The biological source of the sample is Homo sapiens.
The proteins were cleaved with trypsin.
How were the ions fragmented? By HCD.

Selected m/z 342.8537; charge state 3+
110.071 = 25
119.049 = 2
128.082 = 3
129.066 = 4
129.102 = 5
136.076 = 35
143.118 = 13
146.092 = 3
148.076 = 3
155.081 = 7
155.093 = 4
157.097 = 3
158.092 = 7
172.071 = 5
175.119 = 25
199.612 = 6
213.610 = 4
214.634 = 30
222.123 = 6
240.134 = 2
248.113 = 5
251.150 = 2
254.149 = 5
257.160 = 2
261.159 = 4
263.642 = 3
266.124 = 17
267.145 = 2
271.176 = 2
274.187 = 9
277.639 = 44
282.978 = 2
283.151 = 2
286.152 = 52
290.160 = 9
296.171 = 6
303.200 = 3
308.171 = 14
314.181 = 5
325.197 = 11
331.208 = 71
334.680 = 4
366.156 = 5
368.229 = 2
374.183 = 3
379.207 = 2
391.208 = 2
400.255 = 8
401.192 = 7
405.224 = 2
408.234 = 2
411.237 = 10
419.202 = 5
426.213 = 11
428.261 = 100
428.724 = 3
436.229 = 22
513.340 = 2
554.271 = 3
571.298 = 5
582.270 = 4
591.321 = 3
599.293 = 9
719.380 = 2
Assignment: GIHQYPGVR (confidence 99%)
PTMs: none
Intensity explained: 74%
Bond coverage: 7 of 8
Protein: 3-hydroxy-3-methylglutaryl-CoA lyase, cytoplasmic (HMGCLL1, Q8TB92)
Protein's organism: Homo sapiens
Measured neutral mass: 1025.539 Da
Order not shown by the fragments: G1-I2
Fragment annotation: 110.071 imm H, 129.102 internal-GV-CO, 136.076 imm Y, 143.118 a2, 155.081 internal-PG, 157.097 internal-GV, 158.092 y1-NH3, 175.119 y1, 214.634 y4++, 251.150 internal-IH, 254.149 internal-PGV, 257.160 y2-NH3, 266.124 internal-HQ, 274.187 y2, 286.152 y7+++, 290.160 b3-H2O, 308.171 b3, 314.181 y3-NH3, 331.208 y3, 379.207 internal-IHQ, 408.234 a4, 411.237 y4-NH3, 419.202 b4-NH3, 428.261 y4, 428.724 y7++, 436.229 b4, 571.298 a5, 582.270 b5-NH3, 591.321 y5, 599.293 b5, 719.380 y6